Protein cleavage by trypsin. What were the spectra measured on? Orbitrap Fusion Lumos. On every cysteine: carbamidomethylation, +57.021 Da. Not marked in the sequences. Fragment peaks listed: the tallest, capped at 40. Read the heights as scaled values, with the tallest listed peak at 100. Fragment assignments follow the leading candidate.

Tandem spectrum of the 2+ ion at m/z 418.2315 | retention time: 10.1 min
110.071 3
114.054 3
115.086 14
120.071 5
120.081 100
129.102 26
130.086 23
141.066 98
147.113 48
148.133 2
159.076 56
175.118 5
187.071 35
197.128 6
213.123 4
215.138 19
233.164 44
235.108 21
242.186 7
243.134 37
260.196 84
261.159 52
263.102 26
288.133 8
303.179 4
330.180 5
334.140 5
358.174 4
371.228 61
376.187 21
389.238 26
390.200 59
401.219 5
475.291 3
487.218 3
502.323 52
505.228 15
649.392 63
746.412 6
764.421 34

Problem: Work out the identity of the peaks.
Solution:
120.081	Imm-F
260.196	y2
649.392	y5
371.228	y3-H2O
390.200	int. FLE
159.076	a2
261.159	int. FL
502.323	y4
147.113	y1
233.164	int. FL-CO
243.134	int. LE
187.071	b2
764.421	y6
129.102	y1-H2O
389.238	y3
263.102	int. DF
130.086	y1-NH3
235.108	int. DF-CO
376.187	int. DFL
215.138	int. LE-CO
505.228	int. DFLE
242.186	y2-H2O
746.412	y6-H2O
334.140	b3

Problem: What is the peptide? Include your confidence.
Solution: ADFLEIK, 0.99

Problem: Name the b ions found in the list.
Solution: b2 and b3.

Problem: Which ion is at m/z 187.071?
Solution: The signal at m/z 187.071 corresponds to b2, namely the first 2 residues (AD), charge 1+.

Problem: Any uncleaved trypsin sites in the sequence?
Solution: No missed cleavages.